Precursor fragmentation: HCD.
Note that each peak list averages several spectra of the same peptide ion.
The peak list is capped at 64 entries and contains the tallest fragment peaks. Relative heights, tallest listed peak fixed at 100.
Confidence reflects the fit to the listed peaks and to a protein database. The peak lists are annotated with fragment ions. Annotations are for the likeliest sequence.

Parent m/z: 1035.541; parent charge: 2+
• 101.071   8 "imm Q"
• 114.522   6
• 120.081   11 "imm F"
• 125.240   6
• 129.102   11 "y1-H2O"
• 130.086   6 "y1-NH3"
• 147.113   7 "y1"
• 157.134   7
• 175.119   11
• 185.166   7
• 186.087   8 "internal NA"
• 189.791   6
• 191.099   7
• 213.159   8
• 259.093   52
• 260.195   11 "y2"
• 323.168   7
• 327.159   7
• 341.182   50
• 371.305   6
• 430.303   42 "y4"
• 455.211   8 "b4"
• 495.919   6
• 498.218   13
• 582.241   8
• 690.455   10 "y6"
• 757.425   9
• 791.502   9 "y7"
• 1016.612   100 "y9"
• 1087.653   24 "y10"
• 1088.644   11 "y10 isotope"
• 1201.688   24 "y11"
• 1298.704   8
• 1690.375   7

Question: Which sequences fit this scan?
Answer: E(pyro)EITDGLENAPQTFIGLLK
Chance of being right: 0.99
Alternatives: n/a

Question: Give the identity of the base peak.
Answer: The peak at m/z 1016.612 is y9: the last 9 residues (PQTFIGLLK), charge 1+.

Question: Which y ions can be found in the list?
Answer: y1, y2, y4, y6, y7, y9, y10 and y11.

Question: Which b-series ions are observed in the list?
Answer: b4.

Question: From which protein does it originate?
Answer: NADPH-dependent curcumin reductase (curA, P76113), residues 312 to 330.